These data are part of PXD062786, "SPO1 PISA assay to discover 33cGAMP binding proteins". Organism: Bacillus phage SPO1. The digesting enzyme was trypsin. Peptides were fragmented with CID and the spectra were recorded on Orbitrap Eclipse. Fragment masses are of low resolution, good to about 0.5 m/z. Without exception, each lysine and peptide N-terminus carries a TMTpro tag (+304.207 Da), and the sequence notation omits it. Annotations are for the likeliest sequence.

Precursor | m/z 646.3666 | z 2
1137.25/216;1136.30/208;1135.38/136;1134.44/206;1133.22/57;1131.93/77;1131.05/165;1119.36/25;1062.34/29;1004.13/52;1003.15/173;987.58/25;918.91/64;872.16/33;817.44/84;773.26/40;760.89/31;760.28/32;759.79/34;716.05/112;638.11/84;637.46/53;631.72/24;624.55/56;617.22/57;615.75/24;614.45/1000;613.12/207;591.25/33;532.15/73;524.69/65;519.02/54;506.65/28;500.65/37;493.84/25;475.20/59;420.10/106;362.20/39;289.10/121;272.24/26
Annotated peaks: y2 289.10, precursor-NH3++ 638.11, b6 or y8 817.44, b3 532.15, a4 617.22, precursor-H2O++ 637.46, b1 362.20, y7 760.28
Likeliest peptide: GIGIATGENR - very strong
PTMs: only the fixed ones; Precursor mass error: -2.3 ppm; Share of listed intensity explained: 14%; Bond coverage: 3 of 9; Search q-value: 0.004; Termini: one end was not made by the enzyme; Stretches of unproven order: I2-G3, I4-E8, N9-R10